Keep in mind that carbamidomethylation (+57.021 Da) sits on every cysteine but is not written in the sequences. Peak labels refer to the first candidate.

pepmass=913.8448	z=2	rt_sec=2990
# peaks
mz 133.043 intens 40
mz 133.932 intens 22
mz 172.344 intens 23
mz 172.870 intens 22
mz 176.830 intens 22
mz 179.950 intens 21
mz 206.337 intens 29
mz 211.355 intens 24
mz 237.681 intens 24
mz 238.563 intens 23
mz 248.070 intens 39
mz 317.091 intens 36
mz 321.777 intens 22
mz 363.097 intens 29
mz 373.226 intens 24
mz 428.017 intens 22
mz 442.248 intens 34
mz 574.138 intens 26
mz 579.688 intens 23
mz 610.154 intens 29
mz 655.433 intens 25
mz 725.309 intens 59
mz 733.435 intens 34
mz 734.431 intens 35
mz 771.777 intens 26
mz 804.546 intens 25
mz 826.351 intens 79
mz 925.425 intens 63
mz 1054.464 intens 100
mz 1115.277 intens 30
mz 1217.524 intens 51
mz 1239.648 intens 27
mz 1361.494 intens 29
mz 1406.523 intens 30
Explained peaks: 725.309 -> y6, 826.351 -> y7 +T, 925.425 -> y8 +V, 1054.464 -> y9 +E, 1217.524 -> y10 +Y, 248.070 -> b2 +SC, 610.154 -> b5 +CSD, 363.097 -> int. CSD, 133.043 -> C(cam) immonium
Top hit: SCCSDYEVTCGMTTR
How sure: probable, 90%
Runners-up: n/a
Theoretical neutral mass: 1825.6739 Da; Precursor error: +0.6 ppm; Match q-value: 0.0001; Protein: Vitronectin a (VTN, A0A671XL13); Residues: 47-61; Neutral mass: 1825.675 Da

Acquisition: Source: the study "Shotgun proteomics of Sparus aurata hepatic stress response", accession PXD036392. Species: Sparus aurata. The sample: material: liver; trial: net handling; time: 45 days. Cleavage enzyme: trypsin. Spectrometer: Q Exactive.